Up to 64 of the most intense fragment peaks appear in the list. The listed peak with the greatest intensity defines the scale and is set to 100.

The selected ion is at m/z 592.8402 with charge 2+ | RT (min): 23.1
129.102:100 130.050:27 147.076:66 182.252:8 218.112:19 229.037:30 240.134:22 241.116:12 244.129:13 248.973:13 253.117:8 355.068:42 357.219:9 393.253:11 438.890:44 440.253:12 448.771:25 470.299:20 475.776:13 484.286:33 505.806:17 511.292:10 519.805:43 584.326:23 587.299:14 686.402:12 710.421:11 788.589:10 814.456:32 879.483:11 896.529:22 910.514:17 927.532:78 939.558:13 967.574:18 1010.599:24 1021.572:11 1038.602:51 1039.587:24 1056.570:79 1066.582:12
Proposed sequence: KELQRLQAAQ
Probability correct: 99%
Could also be: none in contention
Calculated mass: 1183.6673 Da; Precursor error: -1.2 ppm; Intensity explained: 59%; From protein: Kinesin-like protein KIF21A (KIF21A, Q7Z4S6); Position in protein: 730-739; Taxon: Homo sapiens; Neutral mass: 1183.666 Da; Residues the ladder does not order: R5-Q7
Annotation: {"y1+": 147.076, "y2+": 218.112, "y6+": 686.402, "y7+": 814.456, "y8+": 927.532, "y9+": 1056.570, "b7+": 896.529, "b7++": 448.771, "b8+": 967.574, "b8++": 484.286, "b9+": 1038.602, "b9++": 519.805, "y1-NH3+": 130.050, "y8-NH3+": 910.514, "b2-H2O+": 240.134, "b2-NH3+": 241.116, "b7-NH3++": 440.253, "b8-NH3++": 475.776, "b9-NH3+": 1021.572, "b9-NH3++": 511.292, "precursor-NH3++": 584.326}

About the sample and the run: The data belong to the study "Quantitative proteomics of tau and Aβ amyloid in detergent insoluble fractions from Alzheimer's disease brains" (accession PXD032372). Origin (species): Homo sapiens. Conditions of this sample: material: frontal cortex; clinical group: Alzheimer's disease. The proteins had been digested by Lys-N. Peptides were fragmented with HCD and the spectra were recorded on Orbitrap Eclipse.